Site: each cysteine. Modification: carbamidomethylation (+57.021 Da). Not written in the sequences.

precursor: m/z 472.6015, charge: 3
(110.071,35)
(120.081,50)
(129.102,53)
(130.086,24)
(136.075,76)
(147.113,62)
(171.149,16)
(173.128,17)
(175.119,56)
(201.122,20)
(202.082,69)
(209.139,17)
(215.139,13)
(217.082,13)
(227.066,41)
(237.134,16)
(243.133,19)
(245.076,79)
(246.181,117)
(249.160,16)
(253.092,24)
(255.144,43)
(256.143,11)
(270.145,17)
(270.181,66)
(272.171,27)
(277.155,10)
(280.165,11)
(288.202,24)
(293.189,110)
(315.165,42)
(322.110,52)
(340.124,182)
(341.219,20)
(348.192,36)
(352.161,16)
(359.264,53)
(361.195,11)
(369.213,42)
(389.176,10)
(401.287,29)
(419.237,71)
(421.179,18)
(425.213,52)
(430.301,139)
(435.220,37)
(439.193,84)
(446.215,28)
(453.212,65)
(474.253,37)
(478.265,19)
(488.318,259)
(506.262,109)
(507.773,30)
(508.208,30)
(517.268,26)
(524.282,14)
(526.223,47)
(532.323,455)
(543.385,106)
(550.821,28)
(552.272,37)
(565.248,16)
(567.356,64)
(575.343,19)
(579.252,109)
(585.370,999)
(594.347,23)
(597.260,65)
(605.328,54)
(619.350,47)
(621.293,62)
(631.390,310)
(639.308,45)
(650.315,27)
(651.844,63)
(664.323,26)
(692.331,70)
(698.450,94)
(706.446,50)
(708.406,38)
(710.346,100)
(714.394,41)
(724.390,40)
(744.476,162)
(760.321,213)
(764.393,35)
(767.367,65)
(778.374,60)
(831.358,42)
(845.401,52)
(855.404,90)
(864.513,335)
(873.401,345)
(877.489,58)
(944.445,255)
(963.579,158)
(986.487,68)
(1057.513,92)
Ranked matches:
- ISDHVSAYLAIVK - 0.99
Formula: C65H106N16O19 | Theoretical neutral mass: 1414.7820 Da | Precursor mass error: +0.5 ppm | Backbone bonds with an ion: 12 of 12 | Protein match: Uncharacterized protein (PPAR00522_LOCUS17192, A0A7S0VAJ5) | Position in protein: 540-552 | Order taken from the database: none
Labelled peaks: 110.071 = H immonium; 129.102 = y(1)-H2O; 130.086 = y(1)-NH3; 136.075 = Y immonium; 147.113 = y(1); 173.128 = a(2); 201.122 = b(2); 246.181 = y(2); 322.110 = internal SDH-H2O; 340.124 = internal SDH; 348.192 = internal AYL; 352.161 = internal DHV; 359.264 = y(3); 425.213 = a(4); 430.301 = y(4); 435.220 = internal SAYL; 439.193 = internal SDHV; 453.212 = b(4); 524.282 = a(5); 543.385 = y(5); 550.821 = y(10)++; 552.272 = b(5); 621.293 = b(6)-H2O; 639.308 = b(6); 651.844 = y(12)++; 692.331 = b(7)-H2O; 706.446 = y(6); 710.346 = b(7); 855.404 = b(8)-H2O; 864.513 = y(8); 873.401 = b(8); 963.579 = y(9); 986.487 = b(9); 1057.513 = b(10)

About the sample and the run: The analysed material came from Polytomella sp. SAG 198.80. Sample conditions: strain: SAG 198.80; material: cells; medium: HBP medium with butyrate (1 gC/L); time: exponential growth phase. Digestion enzyme: trypsin. The experiment used Q Exactive HF as its mass spectrometer.